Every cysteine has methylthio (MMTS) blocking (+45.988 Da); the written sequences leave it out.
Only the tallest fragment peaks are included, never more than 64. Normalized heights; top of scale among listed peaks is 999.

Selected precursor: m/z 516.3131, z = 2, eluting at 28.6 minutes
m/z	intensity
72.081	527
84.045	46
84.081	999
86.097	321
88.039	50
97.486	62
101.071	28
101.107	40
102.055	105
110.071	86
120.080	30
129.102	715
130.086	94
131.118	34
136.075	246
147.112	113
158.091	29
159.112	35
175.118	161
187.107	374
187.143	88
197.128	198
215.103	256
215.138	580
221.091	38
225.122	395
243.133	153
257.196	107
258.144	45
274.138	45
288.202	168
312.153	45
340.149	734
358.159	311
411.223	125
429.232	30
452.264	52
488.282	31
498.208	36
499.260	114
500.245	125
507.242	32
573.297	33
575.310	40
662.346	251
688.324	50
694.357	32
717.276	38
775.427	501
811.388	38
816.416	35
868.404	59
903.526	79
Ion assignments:
175.12 y1 +R
288.20 y2 +L
488.28 y4 +AE
575.31 y5 +S
662.35 y6 +S
775.43 y7 +L
903.53 y8 +K
452.26 y8(2+)
257.20 b2 +KK
158.09 y1-17
101.11 a1
84.05 imm(E-18)
84.08 imm(K-17)
86.10 imm(L/I)
102.06 imm(E)
Assignment: KKLSSAELR
Estimated confidence: 99%
Formula: C44H82N14O14 | Theoretical neutral mass: 1030.6135 Da | Mass error: -1.8 ppm | Backbone bonds with an ion: 7 of 8 | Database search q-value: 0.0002 | Protein match: Elongation factor 3A (YEF3, P16521) | Organism: Saccharomyces cerevisiae | Precursor neutral mass: 1030.612 Da | Order not shown by the fragments: A6-E7

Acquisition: Organism(s): Saccharomyces cerevisiae. Conditions of this sample: material: whole cell lysate, affinity pulldown eluate; medium: YPD; time: mid-exponential phase. Digestion: trypsin. Note that the instrument was Q Exactive.